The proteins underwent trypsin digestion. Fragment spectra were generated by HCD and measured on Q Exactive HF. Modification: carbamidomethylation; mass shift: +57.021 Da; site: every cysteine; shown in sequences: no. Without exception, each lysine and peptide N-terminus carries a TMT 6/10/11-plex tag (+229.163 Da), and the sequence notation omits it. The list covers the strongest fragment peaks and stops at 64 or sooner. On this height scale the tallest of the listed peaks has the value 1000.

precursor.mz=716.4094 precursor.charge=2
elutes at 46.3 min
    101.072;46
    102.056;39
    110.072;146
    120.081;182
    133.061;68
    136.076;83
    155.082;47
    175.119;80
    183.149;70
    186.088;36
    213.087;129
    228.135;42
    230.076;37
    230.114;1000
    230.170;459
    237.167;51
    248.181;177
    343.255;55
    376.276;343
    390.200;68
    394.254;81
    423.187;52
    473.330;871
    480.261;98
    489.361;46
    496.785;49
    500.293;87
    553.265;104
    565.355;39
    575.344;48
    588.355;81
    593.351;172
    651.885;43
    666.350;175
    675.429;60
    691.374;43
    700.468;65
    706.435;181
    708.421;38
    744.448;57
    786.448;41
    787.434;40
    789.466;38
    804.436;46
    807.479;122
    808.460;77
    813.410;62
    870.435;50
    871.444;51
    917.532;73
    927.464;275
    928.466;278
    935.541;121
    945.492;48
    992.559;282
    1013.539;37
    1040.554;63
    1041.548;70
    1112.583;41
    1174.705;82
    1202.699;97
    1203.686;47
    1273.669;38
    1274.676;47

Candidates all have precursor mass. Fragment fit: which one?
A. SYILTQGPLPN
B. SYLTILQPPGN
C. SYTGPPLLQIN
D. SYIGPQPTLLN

Candidate A: SYILTQGPLPN. A count of matched b and y ions gives 9 for A, 4 for B, 2 for C and 3 for D.

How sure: 99%
Peak labels: 101.072 [immonium Q]; 133.061 [y1]; 136.076 [immonium Y]; 213.087 [y2-NH3]; 230.114 [y2]; 230.170 [tag ion]; 480.261 [b2]; 565.355 [a3]; 575.344 [b3-H2O]; 593.351 [b3]; 706.435 [b4]; 789.466 [b5-H2O]; 807.479 [b5]; 917.532 [b6-H2O]; 935.541 [b6]; 992.559 [b7]; 1174.705 [a9]; 1202.699 [b9]